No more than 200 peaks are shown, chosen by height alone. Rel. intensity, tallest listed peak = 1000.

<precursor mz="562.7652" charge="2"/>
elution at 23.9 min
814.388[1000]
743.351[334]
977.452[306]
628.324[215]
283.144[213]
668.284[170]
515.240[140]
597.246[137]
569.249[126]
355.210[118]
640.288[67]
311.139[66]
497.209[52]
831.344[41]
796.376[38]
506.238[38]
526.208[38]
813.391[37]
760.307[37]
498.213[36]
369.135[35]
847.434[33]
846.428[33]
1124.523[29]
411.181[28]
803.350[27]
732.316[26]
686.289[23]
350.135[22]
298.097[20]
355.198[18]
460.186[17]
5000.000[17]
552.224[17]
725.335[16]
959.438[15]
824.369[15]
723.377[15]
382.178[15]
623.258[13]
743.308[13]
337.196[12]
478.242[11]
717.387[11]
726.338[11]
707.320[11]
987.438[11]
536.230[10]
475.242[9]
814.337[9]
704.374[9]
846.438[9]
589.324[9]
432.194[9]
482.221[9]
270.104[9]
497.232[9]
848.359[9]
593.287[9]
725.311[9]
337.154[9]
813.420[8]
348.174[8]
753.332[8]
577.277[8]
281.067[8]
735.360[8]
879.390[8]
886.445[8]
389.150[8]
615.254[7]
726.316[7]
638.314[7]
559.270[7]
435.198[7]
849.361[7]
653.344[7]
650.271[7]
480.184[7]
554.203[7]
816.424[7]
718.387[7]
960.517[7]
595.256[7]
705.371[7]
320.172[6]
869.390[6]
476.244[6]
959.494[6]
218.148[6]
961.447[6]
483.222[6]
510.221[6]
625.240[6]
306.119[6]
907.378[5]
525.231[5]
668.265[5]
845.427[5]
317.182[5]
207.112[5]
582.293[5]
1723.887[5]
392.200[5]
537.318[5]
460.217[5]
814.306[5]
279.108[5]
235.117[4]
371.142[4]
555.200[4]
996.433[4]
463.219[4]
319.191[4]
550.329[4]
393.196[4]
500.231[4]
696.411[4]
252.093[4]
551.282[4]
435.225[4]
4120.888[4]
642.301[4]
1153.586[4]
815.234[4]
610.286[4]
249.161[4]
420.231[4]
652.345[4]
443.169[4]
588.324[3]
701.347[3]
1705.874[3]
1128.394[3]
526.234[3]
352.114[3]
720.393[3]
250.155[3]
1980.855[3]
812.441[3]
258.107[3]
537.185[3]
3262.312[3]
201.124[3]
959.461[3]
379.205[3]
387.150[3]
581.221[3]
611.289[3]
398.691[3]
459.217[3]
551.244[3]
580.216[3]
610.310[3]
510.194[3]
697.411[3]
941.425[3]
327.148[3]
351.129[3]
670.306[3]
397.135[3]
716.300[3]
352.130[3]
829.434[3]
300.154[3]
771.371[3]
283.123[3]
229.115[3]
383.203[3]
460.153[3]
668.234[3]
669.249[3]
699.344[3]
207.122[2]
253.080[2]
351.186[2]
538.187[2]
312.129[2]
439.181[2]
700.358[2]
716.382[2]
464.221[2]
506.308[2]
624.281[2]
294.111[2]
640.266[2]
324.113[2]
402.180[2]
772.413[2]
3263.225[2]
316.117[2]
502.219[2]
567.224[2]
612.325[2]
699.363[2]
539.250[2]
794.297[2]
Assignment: FYADLC[Carbamidomethyl]HAK
Certainty: 99%
Calculated mass: 1123.5121 Da | Share of listed intensity explained: 65% | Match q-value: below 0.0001 | Residues the ladder does not order: A8-K9
Peak labels: 218.148 -> y2, 355.210 -> y3, 515.240 -> y4, 628.324 -> y5, 743.351 -> y6, 814.388 -> y7, 977.452 -> y8, 311.139 -> b2, 382.178 -> b3, 497.209 -> b4, 610.286 -> b5, 907.378 -> b7, 201.124 -> y2-NH3, 337.196 -> y3-H2O, 497.232 -> y4-H2O, 725.335 -> y6-H2O, 796.376 -> y7-H2O, 398.691 -> y7-H2O(2+), 959.438 -> y8-H2O, 283.144 -> a2, 582.293 -> a5, 1124.523 -> prec, 270.104 -> int. C[Carbamidomethyl]H-CO, 298.097 -> int. C[Carbamidomethyl]H, 300.154 -> int. ADL, 350.135 -> int. YAD, 369.135 -> int. C[Carbamidomethyl]HA, 389.150 -> int. DLC[Carbamidomethyl], 411.181 -> int. LC[Carbamidomethyl]H, 460.186 -> int. ADLC[Carbamidomethyl], 463.219 -> int. YADL, 482.221 -> int. LC[Carbamidomethyl]HA, 526.208 -> int. DLC[Carbamidomethyl]H, 464.221 -> int. YADL 13C, 483.222 -> int. LC[Carbamidomethyl]HA 13C, 498.213 -> b4 13C, 726.338 -> y6-H2O 13C

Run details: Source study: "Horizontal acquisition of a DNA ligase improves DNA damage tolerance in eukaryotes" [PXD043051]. In terms of species, the sample is from Adineta vaga. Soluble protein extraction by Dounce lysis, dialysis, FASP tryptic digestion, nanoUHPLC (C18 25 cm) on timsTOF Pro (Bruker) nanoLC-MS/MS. Sample details: material: whole animal soluble protein extract. The peptides result from digestion with trypsin. The mass spectrometer used for acquisition was timsTOF Pro.